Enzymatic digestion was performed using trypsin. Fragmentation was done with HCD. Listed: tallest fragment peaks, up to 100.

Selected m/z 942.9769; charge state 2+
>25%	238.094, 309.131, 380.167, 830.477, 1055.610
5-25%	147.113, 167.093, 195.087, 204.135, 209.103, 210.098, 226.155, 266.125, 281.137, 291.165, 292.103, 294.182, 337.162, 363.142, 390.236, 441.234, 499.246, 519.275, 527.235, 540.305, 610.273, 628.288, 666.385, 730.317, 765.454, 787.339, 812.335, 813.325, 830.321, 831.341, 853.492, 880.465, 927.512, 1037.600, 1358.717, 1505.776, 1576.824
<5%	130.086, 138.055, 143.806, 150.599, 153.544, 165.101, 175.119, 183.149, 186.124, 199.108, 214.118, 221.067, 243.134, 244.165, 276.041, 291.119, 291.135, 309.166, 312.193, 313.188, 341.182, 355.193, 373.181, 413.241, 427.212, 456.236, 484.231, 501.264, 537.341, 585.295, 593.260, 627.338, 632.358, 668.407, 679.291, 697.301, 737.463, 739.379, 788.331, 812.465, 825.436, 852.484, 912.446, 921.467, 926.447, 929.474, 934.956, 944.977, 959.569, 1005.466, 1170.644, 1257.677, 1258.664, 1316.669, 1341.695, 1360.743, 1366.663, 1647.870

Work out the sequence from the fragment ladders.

The precursor has m/z 942.9769 and charge 2+, which gives a neutral mass of 1883.939 Da.

y fragments, read from the C-terminus, starting with one water and one proton (19.018):
y1 147.113: +128.095 = K
y2 204.135: +57.022 = G
y3 291.165: +87.030 = S
y4 390.236: +99.071 = V
y5 519.275: +129.039 = E
y6 632.358: +113.083 = L/I
y8 830.477: +198.119 = possibly P + T, or V + V
y10 1055.610: +225.133 = possibly K + P
y11 1170.644: +115.034 = D
y12 1257.677: +87.033 = S
y13 1358.717: +101.040 = T
y14 1505.776: +147.059 = F
y15 1576.824: +71.048 = A
y16 1647.870: +71.046 = A
Step from the final y ion to the whole peptide (MH+): 237.08 = a gap, not read here

b-ion series, N-terminus onward, starting at 1.007 (a proton):
b? 238.094: +237.087 = a gap, not read here
b? 309.131: +71.037 = A
b? 380.167: +71.036 = A
b? 527.235: +147.068 = F
b? 628.288: +101.053 = T
b? 1366.663: +738.375 = a gap, not read here

These singly charged ions give only part of the sequence: [237.087 Da]AAFTSD[225.133 Da][198.119 Da]LEVSGK. L = Leu or Ile.

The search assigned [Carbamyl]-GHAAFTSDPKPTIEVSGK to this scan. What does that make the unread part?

Gap 237.087 -> [Carbamyl]-GH (237.086)
Gap 225.133 -> PK (225.148)
Gap 198.119 -> PT (198.100)
Calculated mass 1883.938 Da; observed 1883.939 Da.

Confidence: 99%
Fragment annotation: 130.086 y1-17; 147.113 y1; 186.124 y2-18; 199.108 internal PT; 204.135 y2; 209.103 internal HA; 210.098 a2; 226.155 internal PK; 238.094 b2; 243.134 internal IE; 281.137 a3; 291.119 b3-18; 291.165 y3; 294.182 internal PTI-18; 309.131 b3; 312.193 internal PTI; 341.182 internal DPK; 380.167 b4; 390.236 y4; 427.212 internal HAAF; 441.234 internal PTIE; 501.264 y5-18; 519.275 y5; 527.235 b5; 537.341 internal PKPTI; 540.305 internal PTIEV; 610.273 b6-18; 627.338 internal PTIEVS; 628.288 b6; 632.358 y6; 666.385 internal PKPTIE; 697.301 b7-18; 812.335 b8-18; 812.465 y8-18; 830.477 y8; 1037.600 y10-18; 1055.610 y10; 1170.644 y11; 1257.677 y12; 1341.695 y13-17; 1358.717 y13; 1366.663 b13; 1505.776 y14; 1576.824 y15; 1647.870 y16